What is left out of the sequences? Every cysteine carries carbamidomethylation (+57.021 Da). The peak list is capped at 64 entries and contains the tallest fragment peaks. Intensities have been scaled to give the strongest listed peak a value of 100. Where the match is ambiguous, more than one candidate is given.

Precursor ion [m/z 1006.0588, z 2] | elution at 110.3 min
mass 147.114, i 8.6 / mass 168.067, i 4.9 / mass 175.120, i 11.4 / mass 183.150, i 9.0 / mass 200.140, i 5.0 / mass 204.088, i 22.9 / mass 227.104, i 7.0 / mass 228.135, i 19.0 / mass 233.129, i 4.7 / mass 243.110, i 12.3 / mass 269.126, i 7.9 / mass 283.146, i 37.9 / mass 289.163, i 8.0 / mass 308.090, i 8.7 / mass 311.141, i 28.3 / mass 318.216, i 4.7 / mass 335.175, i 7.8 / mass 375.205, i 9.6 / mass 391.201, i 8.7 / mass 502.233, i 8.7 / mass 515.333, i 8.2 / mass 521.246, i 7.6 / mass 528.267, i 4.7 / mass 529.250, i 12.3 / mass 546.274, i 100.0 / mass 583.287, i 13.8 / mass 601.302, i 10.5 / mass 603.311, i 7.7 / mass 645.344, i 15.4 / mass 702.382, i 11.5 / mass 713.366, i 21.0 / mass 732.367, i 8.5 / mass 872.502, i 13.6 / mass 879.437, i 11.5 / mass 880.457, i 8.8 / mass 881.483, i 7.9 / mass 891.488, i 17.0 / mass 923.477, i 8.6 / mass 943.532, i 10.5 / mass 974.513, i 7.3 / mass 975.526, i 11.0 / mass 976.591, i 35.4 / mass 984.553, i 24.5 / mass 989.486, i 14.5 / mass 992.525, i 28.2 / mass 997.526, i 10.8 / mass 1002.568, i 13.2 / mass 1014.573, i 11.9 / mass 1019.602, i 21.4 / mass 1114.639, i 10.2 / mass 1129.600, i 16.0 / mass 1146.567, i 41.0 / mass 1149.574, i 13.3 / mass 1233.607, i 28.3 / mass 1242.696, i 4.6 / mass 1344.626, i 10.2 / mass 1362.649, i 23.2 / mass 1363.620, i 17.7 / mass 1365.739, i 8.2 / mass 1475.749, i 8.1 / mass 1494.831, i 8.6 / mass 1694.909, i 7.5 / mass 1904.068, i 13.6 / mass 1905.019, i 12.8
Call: KMTLEEFLPIYSQIK[Carbamyl]K - 30% or KMTLEEFLPIYSQIKK[Carbamyl] - 10%
Measured neutral mass: 2010.103 Da
Marked peaks (first sequence): 992.525 [b8], 1019.602 [y8], 1002.568 [y8-NH3], 879.437 [b7], 147.114 [y1], 732.367 [b6], 1365.739 [b11], 974.513 [b8-H2O], 318.216 [y2]

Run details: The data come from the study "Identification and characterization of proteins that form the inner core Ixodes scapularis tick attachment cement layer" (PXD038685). Organisms in this study: Ixodes scapularis and Oryctolagus cuniculus. Laser-captured cement from skin cryosections extracted in urea buffer, reduced (TCEP), alkylated (iodoacetamide), trypsin-digested in solution; nanoflow reversed-phase C18 LC-MS/MS on Easy NanoLC II with Q Exactive, searched against tick and rabbit proteins. Digestion was done with trypsin. Instrument for these spectra: Q Exactive HF.